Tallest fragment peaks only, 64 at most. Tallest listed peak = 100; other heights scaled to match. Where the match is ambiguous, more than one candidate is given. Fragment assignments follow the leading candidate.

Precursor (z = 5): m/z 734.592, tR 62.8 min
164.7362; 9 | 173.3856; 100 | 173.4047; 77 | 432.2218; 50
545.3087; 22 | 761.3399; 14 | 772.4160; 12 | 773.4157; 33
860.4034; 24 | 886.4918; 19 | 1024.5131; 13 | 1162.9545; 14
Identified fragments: 432.22: y4 | 545.31: y5 | 773.42: y7 | 886.49: y8 | 761.34: b7 | 860.40: b8
Likeliest peptide: AMLQDMAVLTGGQVIAEEVGLKLENATLDLLGEAR
Match confidence: low, 60%
Precursor neutral mass: 3667.924 Da

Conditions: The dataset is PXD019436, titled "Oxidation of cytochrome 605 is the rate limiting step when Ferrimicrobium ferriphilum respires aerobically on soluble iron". The sample originates from Ferrimicrobium acidiphilum DSM 19497. Experimental condition: run type: fraction series; strain: DSM 19497; material: cells; fraction: basic reverse phase fraction 03. Digested with trypsin. Instrument and fragmentation method: Orbitrap Fusion, HCD.